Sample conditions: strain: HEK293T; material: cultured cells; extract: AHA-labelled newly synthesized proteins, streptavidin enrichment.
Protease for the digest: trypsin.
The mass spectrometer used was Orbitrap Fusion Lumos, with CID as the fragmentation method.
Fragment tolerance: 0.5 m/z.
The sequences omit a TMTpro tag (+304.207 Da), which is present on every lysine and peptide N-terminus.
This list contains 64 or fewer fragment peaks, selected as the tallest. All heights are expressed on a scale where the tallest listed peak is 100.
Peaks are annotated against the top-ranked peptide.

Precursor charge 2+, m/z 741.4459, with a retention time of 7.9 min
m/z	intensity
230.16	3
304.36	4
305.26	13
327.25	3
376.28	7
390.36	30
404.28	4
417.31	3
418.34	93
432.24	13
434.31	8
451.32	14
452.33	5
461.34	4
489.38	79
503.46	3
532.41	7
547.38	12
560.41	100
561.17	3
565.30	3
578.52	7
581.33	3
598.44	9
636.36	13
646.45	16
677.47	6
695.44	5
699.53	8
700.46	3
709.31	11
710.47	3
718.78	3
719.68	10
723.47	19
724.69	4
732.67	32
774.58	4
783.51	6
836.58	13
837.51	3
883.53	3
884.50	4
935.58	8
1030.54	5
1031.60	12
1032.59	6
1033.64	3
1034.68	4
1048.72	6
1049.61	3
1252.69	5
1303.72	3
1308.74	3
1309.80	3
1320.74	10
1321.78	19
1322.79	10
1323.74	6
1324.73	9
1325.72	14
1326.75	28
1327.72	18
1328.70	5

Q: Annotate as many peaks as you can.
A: 451.32 y1, 598.44 y2, 699.53 y3, 836.58 y4, 935.58 y5, 1048.72 y6, 434.31 b1, 547.38 b2, 646.45 b3, 783.51 b4, 884.50 b5, 1031.60 b6, 581.33 y2-17, 732.67 p-18^2+, 452.33 y1 isotope, 700.46 y3 isotope, 837.51 y4 isotope, 1032.59 b6 isotope, 1049.61 y6 isotope

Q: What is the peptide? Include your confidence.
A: {"EIVHTFK": "90%"}

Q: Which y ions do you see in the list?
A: y1, y2, y3, y4, y5 and y6.

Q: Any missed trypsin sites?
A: Zero.

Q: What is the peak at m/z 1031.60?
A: The signal at m/z 1031.60 corresponds to b6, namely the first 6 residues (EIVHTF), charge 1+.